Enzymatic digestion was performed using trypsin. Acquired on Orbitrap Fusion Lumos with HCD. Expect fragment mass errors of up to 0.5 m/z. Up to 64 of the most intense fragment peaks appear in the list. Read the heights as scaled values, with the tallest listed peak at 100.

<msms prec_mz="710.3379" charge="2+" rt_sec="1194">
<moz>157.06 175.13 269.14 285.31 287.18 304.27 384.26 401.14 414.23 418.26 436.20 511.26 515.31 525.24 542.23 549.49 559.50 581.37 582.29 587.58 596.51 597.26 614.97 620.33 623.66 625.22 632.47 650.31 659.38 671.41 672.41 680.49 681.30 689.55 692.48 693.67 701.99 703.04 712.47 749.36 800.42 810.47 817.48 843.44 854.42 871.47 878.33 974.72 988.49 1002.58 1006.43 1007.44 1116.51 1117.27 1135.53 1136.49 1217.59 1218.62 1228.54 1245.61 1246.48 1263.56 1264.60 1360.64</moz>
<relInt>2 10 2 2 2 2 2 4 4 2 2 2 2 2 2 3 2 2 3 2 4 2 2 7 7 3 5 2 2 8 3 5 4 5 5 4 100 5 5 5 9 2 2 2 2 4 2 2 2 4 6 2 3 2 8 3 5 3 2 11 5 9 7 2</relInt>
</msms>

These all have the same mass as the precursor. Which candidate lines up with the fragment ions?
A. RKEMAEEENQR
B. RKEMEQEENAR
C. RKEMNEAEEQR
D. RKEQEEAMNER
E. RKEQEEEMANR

It's D: RKEQEEAMNER. Series b and y, matched ions: 11 for A, 10 for B, 13 for C, 23 for D and 16 for E.

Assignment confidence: very strong, 99%
What each peak is: 175.13 -> y1; 287.18 -> y2-17; 304.27 -> y2; 414.23 -> b3; 418.26 -> y3; 542.23 -> b4; 620.33 -> y5; 632.47 -> y10(2+); 671.41 -> b5; 672.41 -> b5 isotope; 749.36 -> y6; 800.42 -> b6; 843.44 -> a7; 854.42 -> b7-17; 871.47 -> b7; 988.49 -> y8-18; 1002.58 -> b8; 1006.43 -> y8; 1007.44 -> y8 isotope; 1116.51 -> b9; 1135.53 -> y9; 1136.49 -> y9 isotope; 1217.59 -> a10; 1228.54 -> b10-17; 1245.61 -> b10; 1263.56 -> y10; 1264.60 -> y10 isotope